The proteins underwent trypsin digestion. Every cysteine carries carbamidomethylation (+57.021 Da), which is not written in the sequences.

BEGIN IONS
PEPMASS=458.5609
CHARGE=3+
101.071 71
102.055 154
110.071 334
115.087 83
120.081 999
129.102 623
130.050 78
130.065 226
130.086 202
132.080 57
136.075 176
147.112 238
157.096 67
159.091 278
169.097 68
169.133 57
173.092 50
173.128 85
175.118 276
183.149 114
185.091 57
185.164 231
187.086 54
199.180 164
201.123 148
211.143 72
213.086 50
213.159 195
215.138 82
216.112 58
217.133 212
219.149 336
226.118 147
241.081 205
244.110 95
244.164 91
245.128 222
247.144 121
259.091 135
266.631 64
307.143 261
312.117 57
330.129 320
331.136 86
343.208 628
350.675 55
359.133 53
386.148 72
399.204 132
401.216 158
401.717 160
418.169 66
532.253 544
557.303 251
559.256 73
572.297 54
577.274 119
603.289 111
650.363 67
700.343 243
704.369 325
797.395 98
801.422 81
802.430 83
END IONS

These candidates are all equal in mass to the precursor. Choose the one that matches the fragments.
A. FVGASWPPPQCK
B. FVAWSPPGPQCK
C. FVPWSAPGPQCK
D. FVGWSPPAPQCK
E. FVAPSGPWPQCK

FVGWSPPAPQCK, listed as D. Compare the matched b and y ions: 5 for A, 5 for B, 5 for C, 11 for D and 5 for E.

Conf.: 99%
Fragment matches: {"101.071": "imm(Q)", "120.081": "imm(F)", "129.102": "y1-H2O", "130.086": "y1-NH3", "147.112": "y1", "159.091": "imm(W)", "219.149": "a2", "247.144": "b2", "266.631": "y4 2+", "307.143": "y2", "350.675": "y6 2+", "386.148": "int. PQC", "399.204": "y7 2+", "418.169": "y3-NH3", "532.253": "y4", "577.274": "b5", "603.289": "y5", "700.343": "y6", "797.395": "y7"}